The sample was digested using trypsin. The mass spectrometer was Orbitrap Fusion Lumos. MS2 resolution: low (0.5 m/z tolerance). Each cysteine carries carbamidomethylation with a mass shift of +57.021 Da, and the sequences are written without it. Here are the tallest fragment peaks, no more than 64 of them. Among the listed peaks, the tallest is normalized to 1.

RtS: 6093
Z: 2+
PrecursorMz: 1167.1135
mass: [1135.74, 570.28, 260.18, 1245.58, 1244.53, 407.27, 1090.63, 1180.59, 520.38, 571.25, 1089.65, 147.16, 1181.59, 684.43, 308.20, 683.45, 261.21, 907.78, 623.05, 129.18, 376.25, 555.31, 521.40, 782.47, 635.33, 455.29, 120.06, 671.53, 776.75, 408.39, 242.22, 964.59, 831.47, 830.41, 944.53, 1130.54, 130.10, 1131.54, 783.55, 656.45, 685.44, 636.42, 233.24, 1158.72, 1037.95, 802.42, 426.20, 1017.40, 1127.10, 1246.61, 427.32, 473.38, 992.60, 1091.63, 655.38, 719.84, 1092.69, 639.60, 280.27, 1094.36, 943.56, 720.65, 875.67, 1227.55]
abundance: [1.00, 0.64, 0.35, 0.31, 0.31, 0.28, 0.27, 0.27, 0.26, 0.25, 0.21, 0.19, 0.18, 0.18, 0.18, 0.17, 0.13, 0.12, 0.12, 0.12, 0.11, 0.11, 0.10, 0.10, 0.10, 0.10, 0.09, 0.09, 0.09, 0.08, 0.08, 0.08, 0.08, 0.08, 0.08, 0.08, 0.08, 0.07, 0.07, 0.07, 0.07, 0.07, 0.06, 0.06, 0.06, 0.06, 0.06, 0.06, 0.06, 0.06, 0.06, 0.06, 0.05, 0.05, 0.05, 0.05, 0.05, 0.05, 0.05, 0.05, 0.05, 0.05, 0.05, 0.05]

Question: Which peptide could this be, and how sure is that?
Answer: RLGVEEGM[Oxidation]ELNPPIFDLFLK - secure, 99%

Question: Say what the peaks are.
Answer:
mz,ion
147.16,y1
260.18,y2
407.27,y3
520.38,y4
635.33,y5
782.47,y6
992.60,y8
1089.65,y9
426.20,b4
555.31,b5
684.43,b6
1017.40,b9
1130.54,b10
1244.53,b11
623.05,b11^2
671.53,b12^2
719.84,b13^2
1227.55,b11-NH3
656.45,a6
129.18,a1 or y1-H2O
242.22,a2 or y2-H2O
120.06,imm. F
408.39,y3 iso1
521.40,y4 iso1
685.44,b6 iso1